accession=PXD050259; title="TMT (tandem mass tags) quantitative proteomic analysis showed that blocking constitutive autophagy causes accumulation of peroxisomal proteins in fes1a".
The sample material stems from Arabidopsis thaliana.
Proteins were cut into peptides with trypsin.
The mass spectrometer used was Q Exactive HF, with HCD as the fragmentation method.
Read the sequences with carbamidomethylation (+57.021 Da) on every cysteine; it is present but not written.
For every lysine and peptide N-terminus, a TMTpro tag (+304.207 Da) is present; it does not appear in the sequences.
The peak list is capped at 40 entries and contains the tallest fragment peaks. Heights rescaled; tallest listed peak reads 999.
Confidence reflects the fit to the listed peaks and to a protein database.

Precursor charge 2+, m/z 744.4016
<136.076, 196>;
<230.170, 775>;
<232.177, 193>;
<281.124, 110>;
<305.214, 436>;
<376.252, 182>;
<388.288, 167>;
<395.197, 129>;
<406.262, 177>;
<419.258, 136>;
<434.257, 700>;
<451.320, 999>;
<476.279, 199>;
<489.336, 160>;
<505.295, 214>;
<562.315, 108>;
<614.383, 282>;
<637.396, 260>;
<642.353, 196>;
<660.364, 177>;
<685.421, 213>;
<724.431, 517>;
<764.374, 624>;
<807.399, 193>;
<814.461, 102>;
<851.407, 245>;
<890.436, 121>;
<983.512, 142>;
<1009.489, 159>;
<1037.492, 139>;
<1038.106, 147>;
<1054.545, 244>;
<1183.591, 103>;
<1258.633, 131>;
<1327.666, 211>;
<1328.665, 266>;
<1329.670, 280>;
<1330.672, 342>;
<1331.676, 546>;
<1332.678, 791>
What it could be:
  EAGSDSWK - confident
Modified residues: only the fixed ones
Elemental formula: C53[13C]14H104N12[15N]4O21
Theoretical neutral mass: 1486.7913 Da
Explained intensity: 44%
Protein: Aldehyde dehydrogenase family 7 member B4 (ALDH7B4, Q9SYG7)
Residues: 476-483
Organism: Arabidopsis thaliana
Measured neutral mass: 1486.789 Da
Order not shown by the fragments: S4-D5
Peak annotations:
y1	451.32
b1	434.26
b5	764.37
y3	724.43
intact tag	305.21
y2	637.40
b6	851.41
y7	1054.55
b2	505.30
a1	406.26
a7	1009.49
y6	983.51
b7	1037.49
b3	562.32